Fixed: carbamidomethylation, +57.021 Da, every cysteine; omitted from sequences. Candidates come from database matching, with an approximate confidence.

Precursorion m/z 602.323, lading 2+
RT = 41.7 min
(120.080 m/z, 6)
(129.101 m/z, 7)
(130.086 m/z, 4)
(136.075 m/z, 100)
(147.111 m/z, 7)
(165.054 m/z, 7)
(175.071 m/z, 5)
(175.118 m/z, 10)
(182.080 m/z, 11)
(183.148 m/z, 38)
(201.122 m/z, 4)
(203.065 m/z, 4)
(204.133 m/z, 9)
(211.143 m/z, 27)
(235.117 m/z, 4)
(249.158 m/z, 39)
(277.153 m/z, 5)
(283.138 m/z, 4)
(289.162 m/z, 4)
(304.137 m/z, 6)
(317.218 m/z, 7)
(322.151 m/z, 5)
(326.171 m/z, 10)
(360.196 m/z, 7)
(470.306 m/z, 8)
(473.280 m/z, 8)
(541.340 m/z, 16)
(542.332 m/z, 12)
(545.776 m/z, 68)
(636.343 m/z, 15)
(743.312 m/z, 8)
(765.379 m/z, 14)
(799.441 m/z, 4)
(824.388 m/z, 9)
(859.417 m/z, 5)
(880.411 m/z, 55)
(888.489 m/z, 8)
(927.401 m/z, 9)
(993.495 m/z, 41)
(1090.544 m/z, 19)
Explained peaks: 175.118 (y1 +R); 289.162 (y2 +N); 360.196 (y3 +A); 473.280 (y4 +L); 636.343 (y5 +Y); 765.379 (y6 +E); 880.411 (y7 +D); 993.495 (y8 +L); 1090.544 (y9 +P); 545.776 (y9 2+); 211.143 (b2 +IP); 183.148 (a2); 249.158 (int. YL-CO); 277.153 (int. YL); 326.171 (int. PLD); 136.075 (immonium Y)
Possible identities: {"IPLDEYLANR": 0.99}
Modifications: none
Share of listed intensity explained: 73%
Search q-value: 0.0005
Observed mass: 1202.631 Da
Residues the ladder does not order: none

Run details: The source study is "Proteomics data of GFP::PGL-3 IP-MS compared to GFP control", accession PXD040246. Taxonomy: Caenorhabditis elegans. Recorded for this sample: material: embryos; treatment: heat stress (26 °C); extract: GFP-Trap immunoprecipitation. Digest: trypsin. The instrument in this experiment was Orbitrap Exploris 480; ions were fragmented by HCD.